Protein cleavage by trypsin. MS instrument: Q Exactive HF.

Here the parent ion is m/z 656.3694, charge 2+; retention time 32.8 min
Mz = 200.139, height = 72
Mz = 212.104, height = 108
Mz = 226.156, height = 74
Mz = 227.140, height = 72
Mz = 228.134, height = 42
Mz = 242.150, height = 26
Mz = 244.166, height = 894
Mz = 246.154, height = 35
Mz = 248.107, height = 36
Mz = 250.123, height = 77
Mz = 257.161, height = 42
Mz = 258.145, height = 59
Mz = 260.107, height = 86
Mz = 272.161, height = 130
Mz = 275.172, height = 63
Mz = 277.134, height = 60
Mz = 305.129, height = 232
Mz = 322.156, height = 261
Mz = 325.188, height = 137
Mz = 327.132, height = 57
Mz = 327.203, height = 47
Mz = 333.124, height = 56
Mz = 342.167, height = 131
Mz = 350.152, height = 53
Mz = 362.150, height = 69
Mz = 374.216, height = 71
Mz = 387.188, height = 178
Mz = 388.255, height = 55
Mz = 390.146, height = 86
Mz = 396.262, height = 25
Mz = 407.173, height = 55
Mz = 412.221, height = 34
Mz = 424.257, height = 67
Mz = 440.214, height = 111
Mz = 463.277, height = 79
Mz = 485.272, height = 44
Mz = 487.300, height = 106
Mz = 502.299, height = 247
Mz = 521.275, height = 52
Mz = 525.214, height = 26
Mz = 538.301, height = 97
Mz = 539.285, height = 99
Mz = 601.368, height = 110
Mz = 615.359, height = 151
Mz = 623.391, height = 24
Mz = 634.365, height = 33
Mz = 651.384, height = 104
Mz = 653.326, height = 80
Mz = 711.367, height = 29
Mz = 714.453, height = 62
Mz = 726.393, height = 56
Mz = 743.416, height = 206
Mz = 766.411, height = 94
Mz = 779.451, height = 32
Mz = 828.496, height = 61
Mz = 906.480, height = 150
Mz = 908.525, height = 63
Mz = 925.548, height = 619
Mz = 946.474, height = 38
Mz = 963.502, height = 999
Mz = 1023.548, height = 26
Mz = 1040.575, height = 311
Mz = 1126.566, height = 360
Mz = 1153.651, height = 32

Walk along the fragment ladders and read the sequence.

Precursor: m/z 656.3694; charge: 2+; neutral mass: 1310.724 Da.

With water plus a proton (19.018) as the starting point, the y ladder from the C-terminus reads:
y2 275.172: +256.154 = a gap consistent with K + Q
y3 388.255: +113.083 = L/I
y4 502.299: +114.044 = N
y5 601.368: +99.069 = V
y6 714.453: +113.085 = L/I
y7 828.496: +114.043 = N
y8 925.548: +97.052 = P
y9 1040.575: +115.027 = D
y10 1153.651: +113.076 = L/I
From the end of the y ladder to the whole peptide (MH+): 158.08 = T with the terminal +57.02

The b series goes from the N-terminus, and its starting value is a proton (1.007):
b 272.161: +271.154 = a gap of unknown composition
b 387.188: +115.027 = D
b 711.367: +324.179 = a gap of unknown composition

Result: [Carbamidomethyl]-TLDPNLVNL(256.154 Da), incomplete where a mass is shown. Each L may be isoleucine.

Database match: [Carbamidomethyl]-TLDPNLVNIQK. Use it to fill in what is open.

QK weighs 256.154, for the gap of 256.154.
Total: 1310.719 Da calculated, 1310.724 Da from the precursor.

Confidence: 85%
Peak identities: {"244.166": "a2+", "925.548": "y8+", "1040.575": "y9+", "502.299": "y4+", "387.188": "b3+", "325.188": "int PNL", "272.161": "b2+", "440.214": "int LDPN", "601.368": "y5+", "212.104": "int PN", "651.384": "int PNLVNI", "538.301": "int PNLVN", "463.277": "y8++", "200.139": "int NL-CO", "424.257": "int PNLV", "908.525": "y8-NH3+", "275.172": "y2+", "714.453": "y6+", "828.496": "y7+", "258.145": "y2-NH3+", "327.132": "int DPN", "388.255": "y3+", "327.203": "int NLV", "485.272": "y4-NH3+", "257.161": "y2-H2O+", "228.134": "int NL", "1153.651": "y10+", "711.367": "b6+", "242.150": "int IQ", "1023.548": "y9-NH3+"}